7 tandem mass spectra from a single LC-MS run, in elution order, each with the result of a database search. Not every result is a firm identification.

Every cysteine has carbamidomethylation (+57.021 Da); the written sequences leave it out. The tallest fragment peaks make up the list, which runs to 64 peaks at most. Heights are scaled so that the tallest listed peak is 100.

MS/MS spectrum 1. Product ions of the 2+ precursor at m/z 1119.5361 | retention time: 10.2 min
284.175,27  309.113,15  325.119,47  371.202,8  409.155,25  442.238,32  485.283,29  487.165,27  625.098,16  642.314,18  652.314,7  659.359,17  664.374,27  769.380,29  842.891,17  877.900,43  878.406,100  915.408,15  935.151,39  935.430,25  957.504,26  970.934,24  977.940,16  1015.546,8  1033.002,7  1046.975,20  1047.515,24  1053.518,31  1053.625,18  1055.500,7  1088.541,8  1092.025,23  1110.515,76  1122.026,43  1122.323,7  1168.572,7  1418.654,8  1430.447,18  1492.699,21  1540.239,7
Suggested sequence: ILAADAHGAHGTAHGESAEASHK
How sure: strong, 90%
Mods: none; Formula: C93H144N32O33; Theoretical neutral mass: 2237.0574 Da; Share of listed intensity explained: 34%
Marked peaks:
284.175,27 [y2]  309.113,15 [?]  325.119,47 [?]  371.202,8 [y3]  409.155,25 [?]  442.238,32 [y4]  485.283,29 [?]  487.165,27 [?]  625.098,16 [?]  642.314,18 [y6]  652.314,7 [?]  659.359,17 [?]  664.374,27 [?]  769.380,29 [?]  842.891,17 [?]  877.900,43 [y18++]  878.406,100 [?]  915.408,15 [y9]  935.151,39 [?]  935.430,25 [y19++]  957.504,26 [b10]  970.934,24 [y20++]  977.940,16 [b21++]  1015.546,8 [?]  1033.002,7 [?]  1046.975,20 [?]  1047.515,24 [?]  1053.518,31 [?]  1053.625,18 [?]  1055.500,7 [?]  1088.541,8 [?]  1092.025,23 [?]  1110.515,76 [precursor-H2O++]  1122.026,43 [?]  1122.323,7 [?]  1168.572,7 [b13-H2O]  1418.654,8 [y14]  1430.447,18 [?]  1492.699,21 [?]  1540.239,7 [?]

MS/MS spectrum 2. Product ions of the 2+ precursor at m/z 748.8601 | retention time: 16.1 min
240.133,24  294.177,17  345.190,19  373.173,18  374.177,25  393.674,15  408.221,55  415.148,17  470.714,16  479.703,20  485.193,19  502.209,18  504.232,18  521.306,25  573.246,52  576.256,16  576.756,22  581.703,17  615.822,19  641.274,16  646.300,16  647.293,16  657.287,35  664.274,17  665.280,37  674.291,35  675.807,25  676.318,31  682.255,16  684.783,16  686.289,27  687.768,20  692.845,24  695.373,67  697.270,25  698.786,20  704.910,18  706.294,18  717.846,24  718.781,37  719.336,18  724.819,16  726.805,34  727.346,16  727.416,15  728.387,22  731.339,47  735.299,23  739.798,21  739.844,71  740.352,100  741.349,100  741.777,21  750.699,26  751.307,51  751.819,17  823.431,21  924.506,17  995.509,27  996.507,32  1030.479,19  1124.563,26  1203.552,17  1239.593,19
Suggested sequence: KEDEATQSSINFK
How sure: very strong, 99%
Mods: none; Formula: C63H101N17O25; Theoretical neutral mass: 1495.7155 Da; Share of listed intensity explained: 40%
Marked peaks:
240.133,24 [b2-H2O]  294.177,17 [y2]  345.190,19 [?]  373.173,18 [b3]  374.177,25 [?]  393.674,15 [?]  408.221,55 [y3]  415.148,17 [?]  470.714,16 [?]  479.703,20 [b9-H2O++]  485.193,19 [b4-NH3]  502.209,18 [b4]  504.232,18 [?]  521.306,25 [y4]  573.246,52 [b5]  576.256,16 [?]  576.756,22 [?]  581.703,17 [?]  615.822,19 [?]  641.274,16 [?]  646.300,16 [a6]  647.293,16 [?]  657.287,35 [?]  664.274,17 [?]  665.280,37 [?]  674.291,35 [b6]  675.807,25 [b12++]  676.318,31 [?]  682.255,16 [?]  684.783,16 [?]  686.289,27 [?]  687.768,20 [?]  692.845,24 [?]  695.373,67 [y6]  697.270,25 [?]  698.786,20 [?]  704.910,18 [?]  706.294,18 [?]  717.846,24 [?]  718.781,37 [?]  719.336,18 [?]  724.819,16 [?]  726.805,34 [?]  727.346,16 [?]  727.416,15 [?]  728.387,22 [?]  731.339,47 [?]  735.299,23 [?]  739.798,21 [?]  739.844,71 [precursor-H2O++]  740.352,100 [precursor-NH3++]  741.349,100 [?]  741.777,21 [?]  750.699,26 [?]  751.307,51 [?]  751.819,17 [?]  823.431,21 [y7]  924.506,17 [?]  995.509,27 [y9]  996.507,32 [y9 isotope]  1030.479,19 [?]  1124.563,26 [y10]  1203.552,17 [b11]  1239.593,19 [y11]

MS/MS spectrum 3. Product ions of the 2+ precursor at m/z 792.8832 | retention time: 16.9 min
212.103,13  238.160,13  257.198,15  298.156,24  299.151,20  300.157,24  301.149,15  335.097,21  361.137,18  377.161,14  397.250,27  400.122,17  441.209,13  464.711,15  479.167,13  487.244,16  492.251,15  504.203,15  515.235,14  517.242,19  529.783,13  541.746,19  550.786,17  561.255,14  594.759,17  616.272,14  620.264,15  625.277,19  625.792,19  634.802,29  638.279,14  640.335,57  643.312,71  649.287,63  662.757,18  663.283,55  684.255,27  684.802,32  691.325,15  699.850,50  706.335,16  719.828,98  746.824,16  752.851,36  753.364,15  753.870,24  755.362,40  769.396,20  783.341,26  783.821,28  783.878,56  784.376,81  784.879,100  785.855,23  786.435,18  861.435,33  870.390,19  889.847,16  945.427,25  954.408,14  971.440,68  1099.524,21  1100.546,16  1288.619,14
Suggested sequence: GEIWKTDDENHIK
How sure: very strong, 99%
Mods: none; Formula: C69H105N19O24; Theoretical neutral mass: 1583.7580 Da; Share of listed intensity explained: 52%
Marked peaks:
212.103,13 [?]  238.160,13 [?]  257.198,15 [?]  298.156,24 [?]  299.151,20 [?]  300.157,24 [b3]  301.149,15 [?]  335.097,21 [?]  361.137,18 [?]  377.161,14 [?]  397.250,27 [y3]  400.122,17 [?]  441.209,13 [?]  464.711,15 [b8-NH3++]  479.167,13 [?]  487.244,16 [?]  492.251,15 [?]  504.203,15 [?]  515.235,14 [?]  517.242,19 [?]  529.783,13 [?]  541.746,19 [y9-NH3++]  550.786,17 [?]  561.255,14 [?]  594.759,17 [b10++]  616.272,14 [?]  620.264,15 [?]  625.277,19 [?]  625.792,19 [?]  634.802,29 [y10-NH3++]  638.279,14 [?]  640.335,57 [y5]  643.312,71 [y10++]  649.287,63 [?]  662.757,18 [?]  663.283,55 [b11++]  684.255,27 [?]  684.802,32 [?]  691.325,15 [y11-NH3++]  699.850,50 [y11++]  706.335,16 [?]  719.828,98 [b12++]  746.824,16 [?]  752.851,36 [?]  753.364,15 [?]  753.870,24 [?]  755.362,40 [y6]  769.396,20 [?]  783.341,26 [?]  783.821,28 [?]  783.878,56 [precursor-H2O++]  784.376,81 [precursor-NH3++]  784.879,100 [precursor-NH3++ isotope]  785.855,23 [?]  786.435,18 [?]  861.435,33 [?]  870.390,19 [y7]  889.847,16 [?]  945.427,25 [b8]  954.408,14 [y8-NH3]  971.440,68 [y8]  1099.524,21 [y9]  1100.546,16 [?]  1288.619,14 [?]

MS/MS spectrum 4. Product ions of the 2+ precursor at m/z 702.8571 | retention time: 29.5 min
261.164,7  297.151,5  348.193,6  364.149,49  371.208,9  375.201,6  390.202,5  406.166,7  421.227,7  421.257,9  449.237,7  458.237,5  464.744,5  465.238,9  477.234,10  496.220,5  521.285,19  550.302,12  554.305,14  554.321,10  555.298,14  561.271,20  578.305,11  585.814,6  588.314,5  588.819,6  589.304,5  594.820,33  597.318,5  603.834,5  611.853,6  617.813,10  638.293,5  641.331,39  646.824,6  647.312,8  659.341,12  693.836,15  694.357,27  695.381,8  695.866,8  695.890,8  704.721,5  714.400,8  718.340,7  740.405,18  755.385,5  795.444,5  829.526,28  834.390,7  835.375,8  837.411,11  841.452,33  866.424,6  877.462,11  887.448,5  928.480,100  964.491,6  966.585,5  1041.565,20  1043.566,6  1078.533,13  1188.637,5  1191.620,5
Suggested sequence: SEFLSTVSHELR
How sure: very strong, 99%
Mods: none; Formula: C61H97N17O21; Theoretical neutral mass: 1403.7045 Da; Share of listed intensity explained: 51%
Marked peaks:
261.164,7 [?]  297.151,5 [?]  348.193,6 [FLS internal]  364.149,49 [b3]  371.208,9 [?]  375.201,6 [?]  390.202,5 [EFL internal]  406.166,7 [?]  421.227,7 [y7++]  421.257,9 [?]  449.237,7 [a4]  458.237,5 [?]  464.744,5 [y8++]  465.238,9 [?]  477.234,10 [b4]  496.220,5 [?]  521.285,19 [y9++]  550.302,12 [?]  554.305,14 [y4]  554.321,10 [?]  555.298,14 [?]  561.271,20 [?]  578.305,11 [?]  585.814,6 [y10-H2O++]  588.314,5 [?]  588.819,6 [?]  589.304,5 [?]  594.820,33 [y10++]  597.318,5 [?]  603.834,5 [?]  611.853,6 [?]  617.813,10 [?]  638.293,5 [?]  641.331,39 [y5]  646.824,6 [?]  647.312,8 [b6-H2O]  659.341,12 [y11++]  693.836,15 [?]  694.357,27 [?]  695.381,8 [?]  695.866,8 [?]  695.890,8 [?]  704.721,5 [?]  714.400,8 [?]  718.340,7 [?]  740.405,18 [y6]  755.385,5 [?]  795.444,5 [?]  829.526,28 [?]  834.390,7 [?]  835.375,8 [?]  837.411,11 [?]  841.452,33 [y7]  866.424,6 [?]  877.462,11 [?]  887.448,5 [?]  928.480,100 [y8]  964.491,6 [?]  966.585,5 [?]  1041.565,20 [y9]  1043.566,6 [?]  1078.533,13 [?]  1188.637,5 [y10]  1191.620,5 [?]
Probably co-isolated: ITINSYMLVHSK (2+), giving y7 877.462, y8 964.491, y9 1078.533, y10 1191.620

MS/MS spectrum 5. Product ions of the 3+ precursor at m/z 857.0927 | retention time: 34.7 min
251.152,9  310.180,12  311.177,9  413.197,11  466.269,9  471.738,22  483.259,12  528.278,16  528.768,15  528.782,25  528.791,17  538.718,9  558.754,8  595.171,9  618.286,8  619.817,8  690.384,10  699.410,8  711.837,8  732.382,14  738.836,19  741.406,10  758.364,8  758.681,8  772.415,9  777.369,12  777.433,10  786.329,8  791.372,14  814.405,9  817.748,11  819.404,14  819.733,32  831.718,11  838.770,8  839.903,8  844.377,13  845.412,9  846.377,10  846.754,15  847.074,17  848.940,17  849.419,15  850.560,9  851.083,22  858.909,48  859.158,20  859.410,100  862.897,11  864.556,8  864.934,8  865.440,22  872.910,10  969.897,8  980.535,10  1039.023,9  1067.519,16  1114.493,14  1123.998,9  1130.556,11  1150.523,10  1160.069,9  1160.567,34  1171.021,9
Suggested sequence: LHDAGVYSVLVYQETYHQGVYK
How sure: weak, 60%
Lower-ranked matches: another sequence or form (weak, 40%)
Marked peaks:
251.152,9 [b2]  310.180,12 [y2]  311.177,9 [?]  413.197,11 [b8-H2O++]  466.269,9 [y4]  471.738,22 [b9++]  483.259,12 [?]  528.278,16 [b10++]  528.768,15 [?]  528.782,25 [?]  528.791,17 [?]  538.718,9 [?]  558.754,8 [?]  595.171,9 [?]  618.286,8 [y10-NH3++]  619.817,8 [?]  690.384,10 [?]  699.410,8 [?]  711.837,8 [?]  732.382,14 [?]  738.836,19 [?]  741.406,10 [?]  758.364,8 [?]  758.681,8 [?]  772.415,9 [?]  777.369,12 [?]  777.433,10 [?]  786.329,8 [?]  791.372,14 [?]  814.405,9 [y13++]  817.748,11 [?]  819.404,14 [y21+++]  819.733,32 [y21+++ isotope]  831.718,11 [?]  838.770,8 [?]  839.903,8 [?]  844.377,13 [?]  845.412,9 [?]  846.377,10 [?]  846.754,15 [?]  847.074,17 [?]  848.940,17 [?]  849.419,15 [?]  850.560,9 [?]  851.083,22 [precursor-H2O+++]  858.909,48 [?]  859.158,20 [?]  859.410,100 [?]  862.897,11 [?]  864.556,8 [?]  864.934,8 [?]  865.440,22 [?]  872.910,10 [?]  969.897,8 [?]  980.535,10 [?]  1039.023,9 [?]  1067.519,16 [?]  1114.493,14 [?]  1123.998,9 [?]  1130.556,11 [b20++]  1150.523,10 [?]  1160.069,9 [y20++]  1160.567,34 [?]  1171.021,9 [?]

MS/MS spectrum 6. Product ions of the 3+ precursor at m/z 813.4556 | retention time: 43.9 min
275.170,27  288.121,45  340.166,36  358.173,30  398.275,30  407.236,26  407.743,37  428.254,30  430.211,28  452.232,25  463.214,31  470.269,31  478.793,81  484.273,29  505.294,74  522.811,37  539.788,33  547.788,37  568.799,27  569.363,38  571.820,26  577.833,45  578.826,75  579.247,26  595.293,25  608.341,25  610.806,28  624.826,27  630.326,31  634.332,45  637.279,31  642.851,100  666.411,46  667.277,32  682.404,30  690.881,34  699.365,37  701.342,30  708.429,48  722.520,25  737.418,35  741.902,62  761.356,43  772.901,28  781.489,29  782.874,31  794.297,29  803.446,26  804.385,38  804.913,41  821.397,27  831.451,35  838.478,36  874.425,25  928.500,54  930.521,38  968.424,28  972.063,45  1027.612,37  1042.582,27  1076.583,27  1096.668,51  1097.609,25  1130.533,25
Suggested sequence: VEIRPLFTAQEIIDFQHLIR
How sure: strong, 90%
Mods: none; Formula: C113H180N30O30; Theoretical neutral mass: 2437.3482 Da; Share of listed intensity explained: 31%
Marked peaks:
275.170,27 [?]  288.121,45 [?]  340.166,36 [?]  358.173,30 [?]  398.275,30 [?]  407.236,26 [y6++]  407.743,37 [?]  428.254,30 [b7++]  430.211,28 [?]  452.232,25 [?]  463.214,31 [?]  470.269,31 [b8-NH3++]  478.793,81 [?]  484.273,29 [QEII internal]  505.294,74 [b9-H2O++]  522.811,37 [?]  539.788,33 [?]  547.788,37 [?]  568.799,27 [?]  569.363,38 [?]  571.820,26 [?]  577.833,45 [y9++]  578.826,75 [?]  579.247,26 [?]  595.293,25 [?]  608.341,25 [?]  610.806,28 [?]  624.826,27 [?]  630.326,31 [?]  634.332,45 [b11-NH3++]  637.279,31 [?]  642.851,100 [b11++]  666.411,46 [y5]  667.277,32 [?]  682.404,30 [?]  690.881,34 [b12-NH3++]  699.365,37 [?]  701.342,30 [?]  708.429,48 [b6]  722.520,25 [?]  737.418,35 [y18+++]  741.902,62 [y12++]  761.356,43 [?]  772.901,28 [?]  781.489,29 [?]  782.874,31 [?]  794.297,29 [?]  803.446,26 [?]  804.385,38 [?]  804.913,41 [?]  821.397,27 [?]  831.451,35 [?]  838.478,36 [b7-NH3]  874.425,25 [?]  928.500,54 [y7]  930.521,38 [?]  968.424,28 [?]  972.063,45 [?]  1027.612,37 [b9]  1042.582,27 [?]  1076.583,27 [?]  1096.668,51 [?]  1097.609,25 [?]  1130.533,25 [?]

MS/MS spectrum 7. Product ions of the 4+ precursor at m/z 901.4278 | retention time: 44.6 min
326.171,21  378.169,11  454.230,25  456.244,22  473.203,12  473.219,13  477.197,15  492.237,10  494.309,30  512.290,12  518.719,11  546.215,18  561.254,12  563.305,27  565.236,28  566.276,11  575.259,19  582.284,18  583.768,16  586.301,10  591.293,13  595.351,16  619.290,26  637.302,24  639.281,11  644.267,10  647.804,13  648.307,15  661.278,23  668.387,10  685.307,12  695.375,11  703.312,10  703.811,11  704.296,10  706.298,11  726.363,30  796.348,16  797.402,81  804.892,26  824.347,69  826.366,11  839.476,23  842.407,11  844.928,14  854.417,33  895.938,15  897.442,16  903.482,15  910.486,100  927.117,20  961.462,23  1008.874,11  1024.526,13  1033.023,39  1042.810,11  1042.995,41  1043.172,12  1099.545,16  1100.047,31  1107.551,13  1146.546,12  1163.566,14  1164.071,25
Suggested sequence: FAEESPYPDLQQLYDVVYAQEDYPFTPHKL
How sure: strong, 90%
Mods: none; Formula: C169H236N36O52; Theoretical neutral mass: 3601.6929 Da; Share of listed intensity explained: 39%
Marked peaks:
326.171,21 [PDL internal]  378.169,11 [?]  454.230,25 [PDLQ internal]  456.244,22 [?]  473.203,12 [PYPD internal]  473.219,13 [?]  477.197,15 [b4]  492.237,10 [?]  494.309,30 [y4]  512.290,12 [?]  518.719,11 [?]  546.215,18 [b5-H2O]  561.254,12 [?]  563.305,27 [?]  565.236,28 [?]  566.276,11 [?]  575.259,19 [?]  582.284,18 [PDLQQ internal]  583.768,16 [?]  586.301,10 [?]  591.293,13 [?]  595.351,16 [y5]  619.290,26 [?]  637.302,24 [?]  639.281,11 [?]  644.267,10 [?]  647.804,13 [?]  648.307,15 [?]  661.278,23 [b6]  668.387,10 [?]  685.307,12 [?]  695.375,11 [?]  703.312,10 [?]  703.811,11 [?]  704.296,10 [?]  706.298,11 [?]  726.363,30 [?]  796.348,16 [a7]  797.402,81 [?]  804.892,26 [y13++]  824.347,69 [b7]  826.366,11 [?]  839.476,23 [y7]  842.407,11 [?]  844.928,14 [?]  854.417,33 [y14++]  895.938,15 [?]  897.442,16 [?]  903.482,15 [?]  910.486,100 [?]  927.117,20 [y23+++]  961.462,23 [y16++]  1008.874,11 [?]  1024.526,13 [?]  1033.023,39 [?]  1042.810,11 [?]  1042.995,41 [y17++]  1043.172,12 [?]  1099.545,16 [y18++]  1100.047,31 [y18++ isotope]  1107.551,13 [?]  1146.546,12 [?]  1163.566,14 [y19++]  1164.071,25 [y19++ isotope]
Probably co-isolated: AVMTSFPQLSTGDIDNIIAYTSEVK (3+), giving b6 637.302, y6 726.363, y7 797.402, y8 910.486

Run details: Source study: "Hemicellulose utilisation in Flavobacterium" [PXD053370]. Sample origin: Flavobacterium sp. F52. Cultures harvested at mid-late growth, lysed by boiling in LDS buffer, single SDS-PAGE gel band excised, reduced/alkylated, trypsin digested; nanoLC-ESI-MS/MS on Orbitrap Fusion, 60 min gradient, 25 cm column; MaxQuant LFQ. Sample conditions: strain: DSM2064 (UW101); material: whole cells; medium: minimal A medium with xyloglucan. Protein digestion was performed with trypsin. Spectrometer: Orbitrap Fusion.